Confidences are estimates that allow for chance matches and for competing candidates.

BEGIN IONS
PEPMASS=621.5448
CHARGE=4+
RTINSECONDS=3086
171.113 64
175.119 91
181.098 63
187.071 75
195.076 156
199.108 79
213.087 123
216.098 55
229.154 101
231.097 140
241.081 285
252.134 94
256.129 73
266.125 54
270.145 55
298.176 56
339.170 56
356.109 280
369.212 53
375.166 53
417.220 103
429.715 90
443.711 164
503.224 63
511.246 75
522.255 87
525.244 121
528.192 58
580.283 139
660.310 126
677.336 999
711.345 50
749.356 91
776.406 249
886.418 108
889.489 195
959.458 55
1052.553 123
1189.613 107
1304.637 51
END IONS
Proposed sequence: EEDATPASLHQDHYLVPYNQR
Posterior probability: 90%
Theoretical neutral mass: 2482.1513 Da
Explained intensity: 74%
Backbone bonds with an ion: 9 of 20
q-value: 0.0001
Taxon: Saccharomyces cerevisiae
Precursor neutral mass: 2482.150 Da
Order not shown by the fragments: E1-Q11, N19-Q20
Ions assigned: y1 at 175.119 | y3 at 417.220 | y4 at 580.283 | y5 at 677.336 | y5++ at 339.170 | y6 at 776.406 | y7 at 889.489 | y8 at 1052.553 | y9 at 1189.613 | y10 at 1304.637 | y5-NH3 at 660.310 | b2-H2O at 241.081 | b3-H2O at 356.109 | b5-H2O at 528.192 | a2 at 231.097 | TP-CO internal at 171.113 | TP-H2O internal at 181.098 | DA internal at 187.071 | TP internal at 199.108 | ATP-H2O internal at 252.134 | PAS internal at 256.129 | HQ internal at 266.125 | ATP internal at 270.145 | PASL internal at 369.212 | PYN internal at 375.166 | PYNQ internal at 503.224

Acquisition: Sample origin: Saccharomyces cerevisiae. Sample conditions: medium: YPD. The proteins had been digested by trypsin. Spectrometer: Q Exactive HF.